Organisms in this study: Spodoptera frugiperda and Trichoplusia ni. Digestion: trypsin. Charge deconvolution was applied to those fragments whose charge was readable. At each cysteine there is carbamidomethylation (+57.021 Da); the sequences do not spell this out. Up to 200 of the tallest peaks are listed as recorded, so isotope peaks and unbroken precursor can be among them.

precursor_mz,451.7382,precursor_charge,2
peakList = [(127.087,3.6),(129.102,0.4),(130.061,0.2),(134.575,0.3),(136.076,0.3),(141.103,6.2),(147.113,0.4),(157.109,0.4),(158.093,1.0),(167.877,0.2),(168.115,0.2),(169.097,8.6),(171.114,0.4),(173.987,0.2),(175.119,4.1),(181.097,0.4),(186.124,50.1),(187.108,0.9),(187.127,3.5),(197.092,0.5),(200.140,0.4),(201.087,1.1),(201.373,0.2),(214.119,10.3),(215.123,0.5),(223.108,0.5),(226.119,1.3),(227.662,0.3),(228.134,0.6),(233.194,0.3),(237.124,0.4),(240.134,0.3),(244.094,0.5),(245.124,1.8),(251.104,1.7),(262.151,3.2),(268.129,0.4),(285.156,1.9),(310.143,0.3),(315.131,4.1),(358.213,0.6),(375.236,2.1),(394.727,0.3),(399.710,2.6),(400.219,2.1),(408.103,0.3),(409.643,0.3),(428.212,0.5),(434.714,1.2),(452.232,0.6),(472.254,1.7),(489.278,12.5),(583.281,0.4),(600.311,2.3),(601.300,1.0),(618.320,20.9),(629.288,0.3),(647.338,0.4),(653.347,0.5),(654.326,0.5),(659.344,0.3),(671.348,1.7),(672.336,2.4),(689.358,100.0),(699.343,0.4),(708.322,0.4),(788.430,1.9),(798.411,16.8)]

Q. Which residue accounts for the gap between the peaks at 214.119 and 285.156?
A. A residue mass of 71.037, that of alanine (A), matches the observed gap of 71.037.

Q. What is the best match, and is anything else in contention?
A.
* NVAENISR: confident, 99%

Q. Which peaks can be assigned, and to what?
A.
* 689.358 = y6
* 186.124 = a2
* 618.320 = y5
* 489.278 = y4
* 214.119 = b2
* 315.131 = int AEN
* 175.119 = y1
* 187.127 = a2 iso1
* 262.151 = y2
* 672.336 = y6-NH3
* 600.311 = y5-H2O
* 375.236 = y3
* 788.430 = y7
* 285.156 = b3
* 245.124 = y2-NH3
* 472.254 = y4-NH3
* 671.348 = y6-H2O
* 201.087 = int AE
* 601.300 = y5-NH3
* 158.093 = y1-NH3
* 358.213 = y3-NH3
* 228.134 = int NI
* 428.212 = int AENI
* 244.094 = int EN
* 197.092 = b2-NH3
* 215.123 = b2 iso1
* 171.114 = int VA
* 268.129 = b3-NH3
* 157.109 = y1-H2O
* 200.140 = int NI-CO

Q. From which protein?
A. Alpha-1,4 glucan phosphorylase (LOC118265182, A0A9R0EH32, Spodoptera frugiperda), residues 270 to 277; number of other genes with the same peptide: 2.

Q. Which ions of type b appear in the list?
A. b2 and b3.

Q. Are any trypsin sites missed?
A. No missed cleavages.

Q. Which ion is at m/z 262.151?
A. The peak at m/z 262.151 is assigned to y2, which represents the last 2 residues (SR), charge 1+.